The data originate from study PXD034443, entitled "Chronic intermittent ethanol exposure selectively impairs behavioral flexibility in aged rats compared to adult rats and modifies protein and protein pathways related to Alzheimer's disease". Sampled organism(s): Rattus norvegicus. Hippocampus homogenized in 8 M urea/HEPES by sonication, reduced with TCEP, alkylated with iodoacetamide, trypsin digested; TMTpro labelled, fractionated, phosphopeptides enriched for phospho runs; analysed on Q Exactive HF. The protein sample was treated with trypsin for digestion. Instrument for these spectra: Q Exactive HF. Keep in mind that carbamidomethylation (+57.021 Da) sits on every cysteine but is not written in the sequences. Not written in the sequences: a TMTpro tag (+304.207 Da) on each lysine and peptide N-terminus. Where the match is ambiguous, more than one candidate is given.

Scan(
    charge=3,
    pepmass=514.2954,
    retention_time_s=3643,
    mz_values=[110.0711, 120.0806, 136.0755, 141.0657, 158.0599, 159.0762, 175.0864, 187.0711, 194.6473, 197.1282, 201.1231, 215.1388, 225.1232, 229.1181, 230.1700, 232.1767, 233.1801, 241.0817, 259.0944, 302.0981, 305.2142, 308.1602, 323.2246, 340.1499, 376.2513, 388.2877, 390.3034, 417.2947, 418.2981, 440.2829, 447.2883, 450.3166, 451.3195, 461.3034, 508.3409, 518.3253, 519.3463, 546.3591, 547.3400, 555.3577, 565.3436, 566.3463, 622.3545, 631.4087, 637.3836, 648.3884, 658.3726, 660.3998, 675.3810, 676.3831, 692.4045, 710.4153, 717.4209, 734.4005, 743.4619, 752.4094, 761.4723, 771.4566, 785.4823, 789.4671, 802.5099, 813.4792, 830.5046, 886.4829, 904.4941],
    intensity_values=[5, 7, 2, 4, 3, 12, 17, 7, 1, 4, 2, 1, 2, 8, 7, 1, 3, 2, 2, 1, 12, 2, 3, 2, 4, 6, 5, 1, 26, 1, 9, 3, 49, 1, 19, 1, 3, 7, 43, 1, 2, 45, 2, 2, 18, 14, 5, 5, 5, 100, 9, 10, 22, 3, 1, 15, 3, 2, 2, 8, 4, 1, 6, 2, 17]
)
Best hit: LEELDADK (confidence 99%)
Mods: only the fixed ones | Formula: C55[13C]14H115N11[15N]4O23 | Calculated mass: 1539.8641 Da | Order not shown by the fragments: none
Ion assignments: 159.0762 internal DA-CO, 187.0711 internal DA, 201.1231 internal LD-CO, 229.1181 internal LD, 241.0817 internal EE-H2O, 259.0944 internal EE, 302.0981 internal DAD, 305.2142 intact tag, 390.3034 a_1, 418.2981 b_1, 451.3195 y_1, 519.3463 a_2, 547.3400 b_2, 566.3463 y_2, 637.3836 y_3, 648.3884 a_3, 658.3726 b_3-H2O, 676.3831 b_3, 734.4005 y_4-H2O, 752.4094 y_4, 761.4723 a_4, 771.4566 b_4-H2O, 789.4671 b_4, 886.4829 b_5-H2O, 904.4941 b_5